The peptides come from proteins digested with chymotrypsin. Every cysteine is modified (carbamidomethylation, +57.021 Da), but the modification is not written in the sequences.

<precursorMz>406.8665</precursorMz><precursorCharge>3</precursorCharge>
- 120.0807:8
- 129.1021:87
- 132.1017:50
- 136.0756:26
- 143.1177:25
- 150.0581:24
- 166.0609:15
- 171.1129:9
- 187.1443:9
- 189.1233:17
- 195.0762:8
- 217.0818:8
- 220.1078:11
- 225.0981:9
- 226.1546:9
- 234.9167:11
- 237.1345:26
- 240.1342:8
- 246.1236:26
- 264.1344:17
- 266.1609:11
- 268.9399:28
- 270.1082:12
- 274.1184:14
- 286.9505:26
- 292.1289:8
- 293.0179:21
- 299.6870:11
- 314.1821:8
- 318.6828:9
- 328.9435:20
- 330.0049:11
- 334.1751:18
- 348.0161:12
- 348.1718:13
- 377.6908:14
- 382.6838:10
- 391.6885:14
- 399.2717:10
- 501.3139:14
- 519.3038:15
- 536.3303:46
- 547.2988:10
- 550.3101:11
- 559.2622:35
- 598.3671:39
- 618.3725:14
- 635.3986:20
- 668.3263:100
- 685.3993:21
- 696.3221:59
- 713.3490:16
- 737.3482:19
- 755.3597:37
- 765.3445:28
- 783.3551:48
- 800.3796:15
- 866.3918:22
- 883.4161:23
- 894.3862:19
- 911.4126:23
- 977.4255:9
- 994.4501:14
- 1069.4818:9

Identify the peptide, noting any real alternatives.
QYQRHSETGL
Certainty: confident, 99%

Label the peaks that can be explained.
696.3221 b5-NH3+ | 132.1017 y1+ | 783.3551 b6-NH3+ | 559.2622 b4-NH3+ | 136.0756 imm Y | 911.4126 b7-H2O+ | 264.1344 a2+ | 189.1233 y2+ | 713.3490 b5+ | 800.3796 b6+ | 274.1184 b2-H2O+ | 391.6885 b6-H2O++ | 348.1718 b5-H2O++ | 171.1129 y2-H2O+ | 1069.4818 b9-H2O+ | 292.1289 b2+

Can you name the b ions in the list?
b2, b5 and b6.

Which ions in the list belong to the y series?
y1 and y2.